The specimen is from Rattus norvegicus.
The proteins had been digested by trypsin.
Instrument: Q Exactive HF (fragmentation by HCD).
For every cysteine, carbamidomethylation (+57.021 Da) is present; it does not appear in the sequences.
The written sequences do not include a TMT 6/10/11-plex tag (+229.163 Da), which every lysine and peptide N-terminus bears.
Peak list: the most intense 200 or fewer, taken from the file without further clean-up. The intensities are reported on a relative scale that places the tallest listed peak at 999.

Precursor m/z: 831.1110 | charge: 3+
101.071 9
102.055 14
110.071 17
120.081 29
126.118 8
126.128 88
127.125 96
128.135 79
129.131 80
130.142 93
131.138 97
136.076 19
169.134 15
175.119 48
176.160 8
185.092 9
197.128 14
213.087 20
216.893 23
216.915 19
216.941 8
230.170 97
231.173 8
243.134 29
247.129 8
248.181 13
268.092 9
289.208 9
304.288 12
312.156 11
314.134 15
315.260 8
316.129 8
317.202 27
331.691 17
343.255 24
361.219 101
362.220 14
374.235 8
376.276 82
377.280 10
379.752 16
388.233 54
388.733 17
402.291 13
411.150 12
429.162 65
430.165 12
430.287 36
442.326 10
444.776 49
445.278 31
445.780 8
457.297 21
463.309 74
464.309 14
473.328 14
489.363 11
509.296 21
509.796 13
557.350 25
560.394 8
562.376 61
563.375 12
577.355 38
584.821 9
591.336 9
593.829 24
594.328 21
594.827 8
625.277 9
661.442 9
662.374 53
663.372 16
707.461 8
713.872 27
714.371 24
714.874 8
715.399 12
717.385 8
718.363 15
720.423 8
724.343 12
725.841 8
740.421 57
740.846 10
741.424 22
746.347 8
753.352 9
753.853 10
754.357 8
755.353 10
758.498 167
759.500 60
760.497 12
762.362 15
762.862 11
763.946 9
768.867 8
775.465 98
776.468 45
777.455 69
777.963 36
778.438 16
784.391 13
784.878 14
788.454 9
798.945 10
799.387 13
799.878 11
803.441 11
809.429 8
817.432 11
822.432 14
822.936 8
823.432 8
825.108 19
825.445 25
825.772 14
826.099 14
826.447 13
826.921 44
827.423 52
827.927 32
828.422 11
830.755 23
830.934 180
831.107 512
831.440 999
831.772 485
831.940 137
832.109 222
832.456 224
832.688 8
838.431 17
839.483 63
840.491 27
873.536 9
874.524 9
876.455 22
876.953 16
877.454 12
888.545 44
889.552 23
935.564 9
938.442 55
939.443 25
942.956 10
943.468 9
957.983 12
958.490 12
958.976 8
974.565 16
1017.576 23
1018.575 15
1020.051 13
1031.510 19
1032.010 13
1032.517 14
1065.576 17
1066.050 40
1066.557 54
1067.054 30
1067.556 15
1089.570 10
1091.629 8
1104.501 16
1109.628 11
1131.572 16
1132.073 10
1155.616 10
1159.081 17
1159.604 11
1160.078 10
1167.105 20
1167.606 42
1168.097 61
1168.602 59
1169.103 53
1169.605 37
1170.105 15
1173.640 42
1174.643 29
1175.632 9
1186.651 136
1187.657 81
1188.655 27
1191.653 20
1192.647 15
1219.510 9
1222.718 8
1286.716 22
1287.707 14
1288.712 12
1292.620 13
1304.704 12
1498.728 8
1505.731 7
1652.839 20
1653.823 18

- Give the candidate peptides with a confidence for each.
  #1 SIFYVPEMKPSMFDVSR 0.99

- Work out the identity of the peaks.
  102.06 [imm. E] | 120.08 [imm. F] | 126.12 [tag reporter] | 126.13 [tag reporter] | 127.13 [tag reporter] | 128.14 [tag reporter] | 129.13 [tag reporter] | 130.14 [tag reporter] | 131.14 [tag reporter] | 136.08 [imm. Y] | 175.12 [y1] | 230.17 [whole tag] | 231.17 [whole tag+i] | 289.21 [a1] | 312.16 [y5(2+)] | 317.20 [b1] | 361.22 [y3] | 362.22 [y3+i] | 402.29 [a2] | 430.29 [b2] | 577.36 [b3] | 713.87 [y10(2+)] | 714.37 [y10(2+)+i] | 714.87 [y10(2+)+2i] | 715.40 [internal PEMK] | 740.42 [b4] | 741.42 [b4+i] | 777.46 [b9(2+)] | 777.96 [b9(2+)+i] | 825.11 [parent-18(3+)] | 825.45 [parent-18(3+)+i] | 825.77 [parent-18(3+)+2i] | 826.92 [y12(2+)] | 827.42 [y12(2+)+i] | 827.93 [y12(2+)+2i] | 828.42 [y12(2+)+3i] | 831.11 [parent(3+)] | 831.44 [parent(3+)+i] | 831.77 [parent(3+)+2i] | 832.11 [parent(3+)+3i] | 839.48 [b5] | 840.49 [b5+i] | 876.46 [y13(2+)] | 876.95 [y13(2+)+i] | 877.45 [y13(2+)+2i] | 938.44 [y8] | 939.44 [y8+i] | 957.98 [y14(2+)] | 958.49 [y14(2+)+i] | 1031.51 [y15(2+)] | 1032.01 [y15(2+)+i] | 1032.52 [y15(2+)+2i] | 1065.58 [b7] | 1066.05 [b14(2+)] | 1066.56 [b14(2+)+i] | 1067.05 [b14(2+)+2i] | 1067.56 [b14(2+)+3i] | 1652.84 [y12]

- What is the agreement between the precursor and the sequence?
  +2.2 ppm, based on a calculated m/z of 831.1092.

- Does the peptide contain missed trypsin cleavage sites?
  The peptide contains none.

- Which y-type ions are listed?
  y1, y3, y5, y8, y10, y12, y13, y14 and y15.